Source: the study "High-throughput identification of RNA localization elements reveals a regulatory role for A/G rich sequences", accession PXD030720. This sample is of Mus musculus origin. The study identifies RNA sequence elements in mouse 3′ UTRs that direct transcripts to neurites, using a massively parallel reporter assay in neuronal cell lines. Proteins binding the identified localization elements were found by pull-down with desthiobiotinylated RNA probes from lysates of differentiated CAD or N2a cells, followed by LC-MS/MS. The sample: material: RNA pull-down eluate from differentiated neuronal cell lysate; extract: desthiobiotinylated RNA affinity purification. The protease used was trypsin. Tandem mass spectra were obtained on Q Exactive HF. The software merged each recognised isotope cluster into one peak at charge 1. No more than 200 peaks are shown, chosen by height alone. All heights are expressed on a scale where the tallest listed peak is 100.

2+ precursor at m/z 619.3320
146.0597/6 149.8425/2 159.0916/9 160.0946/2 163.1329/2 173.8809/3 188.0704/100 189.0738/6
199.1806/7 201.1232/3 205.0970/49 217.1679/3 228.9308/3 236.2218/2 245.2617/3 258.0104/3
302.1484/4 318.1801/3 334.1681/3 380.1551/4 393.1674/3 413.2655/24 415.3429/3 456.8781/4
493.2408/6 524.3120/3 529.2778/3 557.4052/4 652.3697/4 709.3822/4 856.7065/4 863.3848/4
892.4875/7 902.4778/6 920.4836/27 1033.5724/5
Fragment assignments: [(205.0970, "y1 +W"), (318.1801, "y2 +L"), (529.2778, "y5 +PGG"), (524.3120, "b5"), (652.3697, "b6 +Q"), (709.3822, "b7 +G"), (920.4836, "b10 +PGG"), (1033.5724, "b11 +L"), (902.4778, "b10-H2O"), (892.4875, "a10"), (159.0916, "W immonium"), (160.0946, "W immonium isotope")]
Top hit: LPALEQGPGGLW, probable
Molecular formula: C58H88N14O16
Explained intensity: 37%
Protein: Valine--tRNA ligase (Vars1, Q9Z1Q9)
Protein positions: 57-68
Precursor neutral mass: 1236.649 Da
Specificity: one end was not made by the enzyme